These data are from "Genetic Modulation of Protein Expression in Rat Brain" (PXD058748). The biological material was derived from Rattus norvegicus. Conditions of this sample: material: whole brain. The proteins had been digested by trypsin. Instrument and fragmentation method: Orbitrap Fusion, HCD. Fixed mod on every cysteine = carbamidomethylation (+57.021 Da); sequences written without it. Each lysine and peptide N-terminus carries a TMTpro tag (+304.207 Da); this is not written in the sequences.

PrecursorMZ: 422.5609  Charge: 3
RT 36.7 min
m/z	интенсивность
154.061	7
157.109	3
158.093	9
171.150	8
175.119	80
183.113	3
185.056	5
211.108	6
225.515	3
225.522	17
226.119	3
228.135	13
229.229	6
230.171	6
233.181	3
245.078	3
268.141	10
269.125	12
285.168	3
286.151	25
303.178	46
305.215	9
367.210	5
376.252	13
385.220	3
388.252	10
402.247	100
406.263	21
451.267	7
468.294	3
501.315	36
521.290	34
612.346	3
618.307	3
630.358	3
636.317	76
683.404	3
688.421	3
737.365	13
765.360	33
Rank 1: TDDEVVQR
Confidence in the match: 0.99
Mods: only the fixed ones
Chemical formula: C46[13C]7H89N13[15N]2O20
Precursor mass error: +2.0 ppm
Explained intensity: 80%
Backbone bonds with an ion: 7 of 7
Species: Rattus norvegicus
Residues the ladder does not order: none
Fragment annotation: 175.119 y1, 303.178 y2, 402.247 y3, 501.315 y4, 630.358 y5, 406.263 b1, 521.290 b2, 636.317 b3, 765.360 b4, 157.109 y1-H2O, 158.093 y1-NH3, 285.168 y2-H2O, 286.151 y2-NH3, 385.220 y3-NH3, 612.346 y5-H2O, 618.307 b3-H2O, 737.365 a4, 228.135 internal VQ, 245.078 internal DE, 305.215 cleaved tag